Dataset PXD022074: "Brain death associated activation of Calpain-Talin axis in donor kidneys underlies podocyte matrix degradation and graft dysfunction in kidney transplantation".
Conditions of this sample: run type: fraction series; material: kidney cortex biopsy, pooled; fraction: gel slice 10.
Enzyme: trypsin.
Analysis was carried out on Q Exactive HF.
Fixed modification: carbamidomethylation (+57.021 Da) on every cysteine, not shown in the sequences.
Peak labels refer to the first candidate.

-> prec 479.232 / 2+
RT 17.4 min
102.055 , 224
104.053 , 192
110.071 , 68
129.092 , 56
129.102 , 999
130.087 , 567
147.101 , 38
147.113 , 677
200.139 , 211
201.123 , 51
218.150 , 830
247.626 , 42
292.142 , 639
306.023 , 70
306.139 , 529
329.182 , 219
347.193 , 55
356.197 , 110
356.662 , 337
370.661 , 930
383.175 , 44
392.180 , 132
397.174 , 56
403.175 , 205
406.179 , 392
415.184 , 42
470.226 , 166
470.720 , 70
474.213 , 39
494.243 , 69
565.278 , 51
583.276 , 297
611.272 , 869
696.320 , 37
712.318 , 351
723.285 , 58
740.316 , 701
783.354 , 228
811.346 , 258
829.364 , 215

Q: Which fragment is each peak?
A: 102.055 Imm-E, 104.053 Imm-M, 110.071 Imm-H, 129.102 y1-H2O, 130.087 y1-NH3, 147.113 y1, 200.139 y2-H2O, 201.123 y2-NH3, 218.150 y2, 306.139 b5++, 329.182 y3-H2O, 347.193 y3, 356.197 y6++, 370.661 b6++, 397.174 b7-H2O++, 403.175 b3, 406.179 b7++, 470.226 precursor-H2O++, 470.720 precursor-NH3++, 474.213 b4, 494.243 int(RAHE), 583.276 a5, 611.272 b5, 712.318 a6, 723.285 b6-NH3, 740.316 b6, 783.354 a7, 811.346 b7

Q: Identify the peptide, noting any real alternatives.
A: MDRAHEAK
Match probability: 0.99
Could also be: none close

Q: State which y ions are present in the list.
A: y1, y2, y3 and y6.

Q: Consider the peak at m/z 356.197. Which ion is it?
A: The signal at m/z 356.197 is annotated y6++: the last 6 residues (RAHEAK), charge 2+.